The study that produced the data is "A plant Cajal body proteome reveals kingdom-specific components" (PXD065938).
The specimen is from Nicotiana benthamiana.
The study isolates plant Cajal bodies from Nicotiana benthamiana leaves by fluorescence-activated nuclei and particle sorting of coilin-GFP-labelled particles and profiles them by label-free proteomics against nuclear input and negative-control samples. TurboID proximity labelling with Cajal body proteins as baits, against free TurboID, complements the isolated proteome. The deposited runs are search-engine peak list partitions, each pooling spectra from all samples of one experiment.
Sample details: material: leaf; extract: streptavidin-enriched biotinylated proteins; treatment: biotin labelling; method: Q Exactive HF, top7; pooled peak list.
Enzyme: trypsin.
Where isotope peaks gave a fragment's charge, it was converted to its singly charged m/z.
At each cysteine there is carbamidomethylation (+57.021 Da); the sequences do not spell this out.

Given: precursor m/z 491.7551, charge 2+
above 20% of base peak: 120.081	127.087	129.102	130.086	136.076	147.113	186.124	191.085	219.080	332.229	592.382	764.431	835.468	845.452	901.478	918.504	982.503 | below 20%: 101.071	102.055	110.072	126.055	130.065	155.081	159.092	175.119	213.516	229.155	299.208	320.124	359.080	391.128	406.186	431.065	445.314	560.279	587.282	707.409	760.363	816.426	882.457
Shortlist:
1) M[Oxidation]AGDFLGKK: near certain, 99%
Formula: C43H71N11O13S
Theoretical neutral mass: 981.4954 Da
Explained intensity: 65%
Bonds covered: 7 of 8
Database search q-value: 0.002
Measured neutral mass: 981.496 Da
Order not fixed by the main ion series: G7-K8
Explained peaks: 120.08 -> F immonium | 129.10 -> y_1-H2O | 130.09 -> y_1-NH3 | 147.11 -> y_1 | 155.08 -> b_2-CH4SO | 186.12 -> int. GK | 191.09 -> a_2 | 219.08 -> b_2 | 299.21 -> int. LGK | 320.12 -> int. GDF | 332.23 -> y_3 | 391.13 -> b_4 | 445.31 -> y_4 | 587.28 -> b_6-CH4SO | 592.38 -> y_5 | 707.41 -> y_6 | 764.43 -> y_7 | 835.47 -> y_8 | 982.50 -> p